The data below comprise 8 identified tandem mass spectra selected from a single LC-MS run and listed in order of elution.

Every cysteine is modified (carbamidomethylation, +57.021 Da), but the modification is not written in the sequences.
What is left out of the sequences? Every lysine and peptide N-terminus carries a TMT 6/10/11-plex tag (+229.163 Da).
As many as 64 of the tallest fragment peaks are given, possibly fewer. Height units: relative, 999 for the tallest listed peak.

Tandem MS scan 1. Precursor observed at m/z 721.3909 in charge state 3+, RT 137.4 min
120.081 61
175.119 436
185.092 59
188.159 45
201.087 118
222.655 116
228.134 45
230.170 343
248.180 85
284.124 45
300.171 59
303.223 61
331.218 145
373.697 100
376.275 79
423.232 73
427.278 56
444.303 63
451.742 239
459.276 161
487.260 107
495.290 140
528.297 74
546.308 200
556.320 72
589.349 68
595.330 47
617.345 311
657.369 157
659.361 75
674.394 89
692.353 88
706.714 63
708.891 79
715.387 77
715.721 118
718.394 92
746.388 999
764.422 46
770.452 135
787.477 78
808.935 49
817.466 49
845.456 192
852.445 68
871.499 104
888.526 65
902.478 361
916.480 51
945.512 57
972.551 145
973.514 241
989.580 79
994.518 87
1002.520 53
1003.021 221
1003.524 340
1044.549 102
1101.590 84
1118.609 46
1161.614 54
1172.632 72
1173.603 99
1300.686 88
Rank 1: TQSAEVGAAETTLTELRR (99%)
Theoretical neutral mass: 2161.1542 Da | Precursor mass error: -1.5 ppm | Organism: Homo sapiens
Labelled peaks:
120.081 61 ?
175.119 436 y1
185.092 59 ?
188.159 45 ?
201.087 118 int. AE
222.655 116 y3++
228.134 45 int. VGA
230.170 343 whole tag
248.180 85 ?
284.124 45 ?
300.171 59 ?
303.223 61 a1
331.218 145 b1
373.697 100 ?
376.275 79 ?
423.232 73 ?
427.278 56 y3-NH3
444.303 63 y3
451.742 239 ?
459.276 161 b2
487.260 107 ?
495.290 140 y8++
528.297 74 b3-H2O
546.308 200 b3
556.320 72 y4-NH3
589.349 68 a4
595.330 47 y10++
617.345 311 b4
657.369 157 y5-NH3
659.361 75 y12++
674.394 89 y5
692.353 88 ?
706.714 63 ?
708.891 79 y13++
715.387 77 p-H2O+++
715.721 118 p-NH3+++
718.394 92 a5
746.388 999 b5
764.422 46 ?
770.452 135 y6-NH3
787.477 78 y6
808.935 49 y15++
817.466 49 a6
845.456 192 b6
852.445 68 y16++
871.499 104 y7-NH3
888.526 65 y7
902.478 361 b7
916.480 51 y17++
945.512 57 ?
972.551 145 y8-NH3
973.514 241 b8
989.580 79 y8
994.518 87 ?
1002.520 53 ?
1003.021 221 ?
1003.524 340 ?
1044.549 102 b9
1101.590 84 y9-NH3
1118.609 46 y9
1161.614 54 ?
1172.632 72 y10-NH3
1173.603 99 b10
1300.686 88 y12-NH3

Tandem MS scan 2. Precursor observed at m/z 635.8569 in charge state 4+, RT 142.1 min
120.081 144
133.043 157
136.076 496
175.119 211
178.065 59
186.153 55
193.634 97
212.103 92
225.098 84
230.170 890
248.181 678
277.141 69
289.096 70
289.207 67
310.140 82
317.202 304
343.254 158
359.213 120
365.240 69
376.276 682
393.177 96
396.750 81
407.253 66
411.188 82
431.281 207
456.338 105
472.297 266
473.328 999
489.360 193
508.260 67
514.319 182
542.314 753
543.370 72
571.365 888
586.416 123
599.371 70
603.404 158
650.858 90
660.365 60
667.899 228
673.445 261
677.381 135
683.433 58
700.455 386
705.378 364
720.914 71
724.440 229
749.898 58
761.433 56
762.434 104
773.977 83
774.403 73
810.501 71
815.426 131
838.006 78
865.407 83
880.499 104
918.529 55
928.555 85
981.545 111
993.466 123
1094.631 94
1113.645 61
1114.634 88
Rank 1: SPQYCQVIHRLPMPNLK at M+1 (99%)
Theoretical neutral mass: 2538.3969 Da | Organism: Homo sapiens
Labelled peaks:
120.081 144 ?
133.043 157 imm(C(cam))
136.076 496 imm(Y)
175.119 211 ?
178.065 59 ?
186.153 55 ?
193.634 97 ?
212.103 92 ?
225.098 84 ?
230.170 890 whole tag
248.181 678 ?
277.141 69 ?
289.096 70 ?
289.207 67 a1
310.140 82 ?
317.202 304 b1
343.254 158 ?
359.213 120 ?
365.240 69 ?
376.276 682 y1
393.177 96 ?
396.750 81 ?
407.253 66 int. IHR
411.188 82 ?
431.281 207 ?
456.338 105 ?
472.297 266 ?
473.328 999 ?
489.360 193 y2
508.260 67 ?
514.319 182 a3
542.314 753 b3
543.370 72 ?
571.365 888 ?
586.416 123 ?
599.371 70 y8++
603.404 158 y3
650.858 90 ?
660.365 60 ?
667.899 228 y9++
673.445 261 ?
677.381 135 a4
683.433 58 y4-NH3
700.455 386 y4
705.378 364 b4
720.914 71 ?
724.440 229 y10++
749.898 58 b10++
761.433 56 ?
762.434 104 ?
773.977 83 y11++
774.403 73 ?
810.501 71 ?
815.426 131 ?
838.006 78 y12++
865.407 83 b5
880.499 104 ?
918.529 55 ?
928.555 85 y6
981.545 111 ?
993.466 123 b6
1094.631 94 ?
1113.645 61 ?
1114.634 88 ?

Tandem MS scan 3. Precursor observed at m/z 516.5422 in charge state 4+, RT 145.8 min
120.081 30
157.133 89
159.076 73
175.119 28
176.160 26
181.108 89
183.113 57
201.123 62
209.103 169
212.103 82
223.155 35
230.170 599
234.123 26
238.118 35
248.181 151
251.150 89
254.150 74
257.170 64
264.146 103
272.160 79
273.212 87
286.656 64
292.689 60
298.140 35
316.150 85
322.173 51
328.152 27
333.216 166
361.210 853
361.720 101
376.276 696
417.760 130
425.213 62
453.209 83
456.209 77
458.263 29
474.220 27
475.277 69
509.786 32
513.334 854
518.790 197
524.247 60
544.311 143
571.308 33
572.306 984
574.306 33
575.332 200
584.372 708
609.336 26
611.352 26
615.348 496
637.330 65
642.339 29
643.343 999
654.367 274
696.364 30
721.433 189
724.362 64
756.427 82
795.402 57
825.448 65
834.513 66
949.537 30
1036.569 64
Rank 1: MPNALSALSDLHAHK (99%)
Theoretical neutral mass: 2062.1399 Da | Precursor mass error: -0.1 ppm | Organism: Homo sapiens
Labelled peaks:
120.081 30 ?
157.133 89 ?
159.076 73 int. SA
175.119 28 ?
176.160 26 ?
181.108 89 int. HA-CO
183.113 57 int. LS-H2O
201.123 62 int. LS
209.103 169 int. HA
212.103 82 int. PN
223.155 35 int. LH-CO
230.170 599 whole tag
234.123 26 ?
238.118 35 ?
248.181 151 ?
251.150 89 int. LH
254.150 74 int. ALS-H2O
257.170 64 y2++
264.146 103 ?
272.160 79 int. ALS
273.212 87 ?
286.656 64 ?
292.689 60 y3++
298.140 35 int. LSD-H2O
316.150 85 int. LSD
322.173 51 ?
328.152 27 ?
333.216 166 a1
361.210 853 b1
361.720 101 ?
376.276 696 y1
417.760 130 y5++
425.213 62 ?
453.209 83 int. SDLH
456.209 77 ?
458.263 29 b2
474.220 27 ?
475.277 69 y6++
509.786 32 y7-H2O++
513.334 854 y2
518.790 197 y7++
524.247 60 ?
544.311 143 a3
571.308 33 ?
572.306 984 b3
574.306 33 ?
575.332 200 y8++
584.372 708 y3
609.336 26 ?
611.352 26 ?
615.348 496 a4
637.330 65 ?
642.339 29 ?
643.343 999 b4
654.367 274 y10++
696.364 30 ?
721.433 189 y4
724.362 64 ?
756.427 82 b5
795.402 57 ?
825.448 65 b6-H2O
834.513 66 y5
949.537 30 y6
1036.569 64 y7

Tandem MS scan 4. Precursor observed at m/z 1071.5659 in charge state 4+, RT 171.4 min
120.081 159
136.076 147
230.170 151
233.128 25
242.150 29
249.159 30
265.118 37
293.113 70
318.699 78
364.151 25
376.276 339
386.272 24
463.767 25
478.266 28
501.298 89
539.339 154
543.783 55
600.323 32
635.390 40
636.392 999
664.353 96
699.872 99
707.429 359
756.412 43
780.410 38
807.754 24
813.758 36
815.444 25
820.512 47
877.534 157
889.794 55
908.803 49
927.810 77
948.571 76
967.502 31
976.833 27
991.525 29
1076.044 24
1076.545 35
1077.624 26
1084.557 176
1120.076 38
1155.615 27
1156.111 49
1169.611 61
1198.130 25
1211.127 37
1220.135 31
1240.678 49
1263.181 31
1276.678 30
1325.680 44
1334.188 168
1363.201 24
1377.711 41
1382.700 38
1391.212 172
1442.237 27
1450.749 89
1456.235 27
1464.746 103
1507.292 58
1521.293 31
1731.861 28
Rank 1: RDSPIQCIQAIAENRADAVTLDGGFIYEAGLAPYK at M+2 (99%)
Theoretical neutral mass: 4280.2305 Da | Organism: Homo sapiens
Labelled peaks:
120.081 159 imm(F)
136.076 147 imm(Y)
230.170 151 whole tag
233.128 25 ?
242.150 29 b2-H2O++
249.159 30 ?
265.118 37 int. YE-CO
293.113 70 int. YE
318.699 78 y3++
364.151 25 int. YEA
376.276 339 y1
386.272 24 b1
463.767 25 b6++
478.266 28 ?
501.298 89 b2
539.339 154 y2
543.783 55 b7++
600.323 32 b8++
635.390 40 ?
636.392 999 y3
664.353 96 b9++
699.872 99 b10++
707.429 359 y4
756.412 43 b11++
780.410 38 ?
807.754 24 ?
813.758 36 b20+++
815.444 25 ?
820.512 47 y5
877.534 157 y6
889.794 55 b22+++
908.803 49 b23+++
927.810 77 b24+++
948.571 76 y7
967.502 31 ?
976.833 27 b25+++
991.525 29 b15++
1076.044 24 b17-NH3++
1076.545 35 b17-NH3++ 13C
1077.624 26 y8
1084.557 176 b17++
1120.076 38 b18++
1155.615 27 ?
1156.111 49 ?
1169.611 61 b19++
1198.130 25 ?
1211.127 37 b20-H2O++
1220.135 31 b20++
1240.678 49 y9
1263.181 31 ?
1276.678 30 b21++
1325.680 44 b22-NH3++
1334.188 168 b22++
1363.201 24 ?
1377.711 41 ?
1382.700 38 b24-NH3++
1391.212 172 b24++
1442.237 27 ?
1450.749 89 ?
1456.235 27 b25-NH3++
1464.746 103 b25++
1507.292 58 ?
1521.293 31 b26++
1731.861 28 ?

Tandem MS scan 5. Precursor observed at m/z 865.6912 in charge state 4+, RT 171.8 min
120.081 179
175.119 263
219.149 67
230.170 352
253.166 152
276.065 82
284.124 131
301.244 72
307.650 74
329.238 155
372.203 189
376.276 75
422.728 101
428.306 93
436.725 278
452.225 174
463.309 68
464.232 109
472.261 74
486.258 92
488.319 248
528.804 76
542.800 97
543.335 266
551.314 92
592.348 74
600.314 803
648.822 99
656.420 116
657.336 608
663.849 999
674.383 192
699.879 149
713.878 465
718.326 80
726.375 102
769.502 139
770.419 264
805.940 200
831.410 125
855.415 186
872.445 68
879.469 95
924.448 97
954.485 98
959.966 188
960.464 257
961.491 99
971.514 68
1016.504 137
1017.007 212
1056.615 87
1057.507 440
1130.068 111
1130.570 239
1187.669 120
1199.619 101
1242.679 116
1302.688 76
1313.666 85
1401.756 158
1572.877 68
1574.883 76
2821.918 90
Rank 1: QNRDEVLDNLLAFVCDIRPEIHENYR at M+2 (95%)
Theoretical neutral mass: 3456.7411 Da | Organism: Homo sapiens
Labelled peaks:
120.081 179 imm(F)
175.119 263 y1
219.149 67 ?
230.170 352 whole tag
253.166 152 ?
276.065 82 int. CD
284.124 131 ?
301.244 72 ?
307.650 74 ?
329.238 155 ?
372.203 189 b4++
376.276 75 ?
422.728 101 ?
428.306 93 ?
436.725 278 b5++
452.225 174 y3
463.309 68 ?
464.232 109 ?
472.261 74 ?
486.258 92 b6++
488.319 248 ?
528.804 76 ?
542.800 97 b7++
543.335 266 ?
551.314 92 ?
592.348 74 ?
600.314 803 b8++
648.822 99 b9-NH3++
656.420 116 ?
657.336 608 b9++
663.849 999 y10++
674.383 192 ?
699.879 149 ?
713.878 465 b10++
718.326 80 y5
726.375 102 b4-NH3
769.502 139 ?
770.419 264 b11++
805.940 200 b12++
831.410 125 y6
855.415 186 b5-NH3
872.445 68 b5
879.469 95 b13++
924.448 97 y14++
954.485 98 b6-NH3
959.966 188 y15++
960.464 257 y15++ 13C
961.491 99 ?
971.514 68 b6
1016.504 137 y16++
1017.007 212 y16++ 13C
1056.615 87 ?
1057.507 440 y8
1130.068 111 y18++
1130.570 239 y18++ 13C
1187.669 120 ?
1199.619 101 b8
1242.679 116 ?
1302.688 76 ?
1313.666 85 b9
1401.756 158 ?
1572.877 68 ?
1574.883 76 ?
2821.918 90 ?

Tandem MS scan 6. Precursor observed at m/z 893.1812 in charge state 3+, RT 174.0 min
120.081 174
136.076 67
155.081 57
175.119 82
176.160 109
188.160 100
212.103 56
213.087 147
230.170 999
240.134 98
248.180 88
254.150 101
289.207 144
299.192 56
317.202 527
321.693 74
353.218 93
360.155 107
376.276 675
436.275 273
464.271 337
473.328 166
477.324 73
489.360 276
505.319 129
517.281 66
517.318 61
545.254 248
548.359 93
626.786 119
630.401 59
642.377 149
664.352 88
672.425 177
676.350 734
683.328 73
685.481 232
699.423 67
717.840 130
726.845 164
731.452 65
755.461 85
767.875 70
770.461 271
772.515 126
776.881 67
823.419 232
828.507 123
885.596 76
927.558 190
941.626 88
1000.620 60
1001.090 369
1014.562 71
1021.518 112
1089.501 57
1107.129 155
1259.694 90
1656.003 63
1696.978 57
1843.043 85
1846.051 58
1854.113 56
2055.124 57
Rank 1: SFPDFPTPGVVFRDISPVLK at M+1 (99%)
Theoretical neutral mass: 2675.5093 Da | Organism: Homo sapiens
Labelled peaks:
120.081 174 imm(F)
136.076 67 ?
155.081 57 int. PG
175.119 82 ?
176.160 109 ?
188.160 100 ?
212.103 56 ?
213.087 147 int. PD
230.170 999 whole tag
240.134 98 ?
248.180 88 ?
254.150 101 int. PGV
289.207 144 a1
299.192 56 ?
317.202 527 b1
321.693 74 ?
353.218 93 int. PGVV
360.155 107 int. FPD
376.276 675 y1
436.275 273 a2
464.271 337 b2
473.328 166 ?
477.324 73 ?
489.360 276 y2
505.319 129 ?
517.281 66 ?
517.318 61 ?
545.254 248 ?
548.359 93 ?
626.786 119 ?
630.401 59 ?
642.377 149 ?
664.352 88 ?
672.425 177 ?
676.350 734 b4
683.328 73 ?
685.481 232 y4
699.423 67 ?
717.840 130 ?
726.845 164 ?
731.452 65 ?
755.461 85 ?
767.875 70 ?
770.461 271 ?
772.515 126 y5
776.881 67 ?
823.419 232 b5
828.507 123 y13++
885.596 76 y6
927.558 190 y15++
941.626 88 ?
1000.620 60 y7
1001.090 369 y16++
1014.562 71 ?
1021.518 112 b7
1089.501 57 ?
1107.129 155 y18++
1259.694 90 ?
1656.003 63 y13
1696.978 57 ?
1843.043 85 ?
1846.051 58 ?
1854.113 56 y15
2055.124 57 ?

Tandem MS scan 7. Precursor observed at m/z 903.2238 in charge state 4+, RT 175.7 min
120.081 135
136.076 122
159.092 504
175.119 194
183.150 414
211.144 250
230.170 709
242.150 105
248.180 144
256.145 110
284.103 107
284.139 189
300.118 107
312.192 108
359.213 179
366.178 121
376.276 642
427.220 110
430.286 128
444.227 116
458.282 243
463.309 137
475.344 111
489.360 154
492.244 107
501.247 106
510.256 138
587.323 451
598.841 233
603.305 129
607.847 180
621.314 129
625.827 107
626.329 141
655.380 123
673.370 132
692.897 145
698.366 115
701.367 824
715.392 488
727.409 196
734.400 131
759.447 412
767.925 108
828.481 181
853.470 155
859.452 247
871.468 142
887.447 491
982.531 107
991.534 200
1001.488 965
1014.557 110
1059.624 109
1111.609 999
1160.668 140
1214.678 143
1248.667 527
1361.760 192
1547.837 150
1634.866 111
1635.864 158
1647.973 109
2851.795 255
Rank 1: EVENWNPLTDTVPIHSWIHPWLPLMQAR at M+1 (99%)
Theoretical neutral mass: 3607.8601 Da | Organism: Homo sapiens
Labelled peaks:
120.081 135 ?
136.076 122 ?
159.092 504 imm(W)
175.119 194 y1
183.150 414 int. PL-CO
211.144 250 int. PL
230.170 709 whole tag
242.150 105 ?
248.180 144 ?
256.145 110 int. PW-CO
284.103 107 ?
284.139 189 int. PW
300.118 107 ?
312.192 108 int. PLT
359.213 179 b1
366.178 121 ?
376.276 642 ?
427.220 110 int. PLTD
430.286 128 a2
444.227 116 int. LMQA
458.282 243 b2
463.309 137 ?
475.344 111 ?
489.360 154 ?
492.244 107 ?
501.247 106 ?
510.256 138 ?
587.323 451 b3
598.841 233 ?
603.305 129 ?
607.847 180 ?
621.314 129 int. PIHSW
625.827 107 ?
626.329 141 ?
655.380 123 ?
673.370 132 a4
692.897 145 ?
698.366 115 y6-NH3
701.367 824 b4
715.392 488 y6
727.409 196 ?
734.400 131 int. PIHSWI
759.447 412 ?
767.925 108 ?
828.481 181 y7
853.470 155 ?
859.452 247 a5
871.468 142 ?
887.447 491 b5
982.531 107 y16-H2O++
991.534 200 y16++
1001.488 965 b6
1014.557 110 y8
1059.624 109 ?
1111.609 999 y9
1160.668 140 ?
1214.678 143 ?
1248.667 527 y10
1361.760 192 y11
1547.837 150 y12
1634.866 111 y13
1635.864 158 y13 13C
1647.973 109 ?
2851.795 255 ?

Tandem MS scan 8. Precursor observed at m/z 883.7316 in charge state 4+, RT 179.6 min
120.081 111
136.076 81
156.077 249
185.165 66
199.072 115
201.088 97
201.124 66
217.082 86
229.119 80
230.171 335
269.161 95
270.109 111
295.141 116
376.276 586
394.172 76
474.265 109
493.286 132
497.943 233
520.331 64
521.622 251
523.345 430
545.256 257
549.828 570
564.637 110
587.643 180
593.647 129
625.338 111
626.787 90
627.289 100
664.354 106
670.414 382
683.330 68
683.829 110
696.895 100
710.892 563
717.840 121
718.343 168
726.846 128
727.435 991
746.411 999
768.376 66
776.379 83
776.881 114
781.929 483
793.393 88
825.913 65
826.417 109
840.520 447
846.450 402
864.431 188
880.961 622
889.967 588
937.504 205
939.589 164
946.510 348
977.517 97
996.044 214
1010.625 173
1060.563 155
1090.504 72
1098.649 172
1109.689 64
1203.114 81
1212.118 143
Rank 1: RTGPAATTLPD[Dehydrated]GAAAESLVESSEVAVIGFFK (85%)
Theoretical neutral mass: 3530.9026 Da | Precursor mass error: -1.5 ppm | Organism: Homo sapiens
Labelled peaks:
120.081 111 imm(F)
136.076 81 ?
156.077 249 ?
185.165 66 ?
199.072 115 int. ES-H2O
201.088 97 int. AE
201.124 66 int. SL
217.082 86 int. ES
229.119 80 int. VE
230.171 335 whole tag
269.161 95 ?
270.109 111 ?
295.141 116 ?
376.276 586 y1
394.172 76 int. PD[Dehydrated]GAA
474.265 109 ?
493.286 132 b8++
497.943 233 ?
520.331 64 ?
521.622 251 ?
523.345 430 y2
545.256 257 ?
549.828 570 b9++
564.637 110 ?
587.643 180 ?
593.647 129 ?
625.338 111 ?
626.787 90 ?
627.289 100 ?
664.354 106 ?
670.414 382 y3
683.330 68 ?
683.829 110 ?
696.895 100 ?
710.892 563 b13++
717.840 121 ?
718.343 168 ?
726.846 128 ?
727.435 991 y4
746.411 999 b14++
768.376 66 ?
776.379 83 ?
776.881 114 ?
781.929 483 b15++
793.393 88 ?
825.913 65 ?
826.417 109 ?
840.520 447 y5
846.450 402 b16++
864.431 188 ?
880.961 622 b17-H2O++
889.967 588 b17++
937.504 205 b18-H2O++
939.589 164 y6
946.510 348 b18++
977.517 97 ?
996.044 214 b19++
1010.625 173 y7
1060.563 155 b20++
1090.504 72 ?
1098.649 172 b9
1109.689 64 y8
1203.114 81 b23-H2O++
1212.118 143 b23++

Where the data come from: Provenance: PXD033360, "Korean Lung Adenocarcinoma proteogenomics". Sample species: Homo sapiens. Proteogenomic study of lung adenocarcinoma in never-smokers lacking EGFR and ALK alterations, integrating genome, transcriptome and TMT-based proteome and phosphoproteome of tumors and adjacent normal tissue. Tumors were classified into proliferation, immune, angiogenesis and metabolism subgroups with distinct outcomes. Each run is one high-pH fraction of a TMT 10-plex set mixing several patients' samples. Experimental condition: material: lung tissue; clinical group: never-smoker lung adenocarcinoma without EGFR or ALK alteration; extract: tryptic peptides, high-pH reversed-phase fraction, global proteome; fraction: 20. Protease used: trypsin. Spectra were acquired by HCD fragmentation; the instrument was Q Exactive.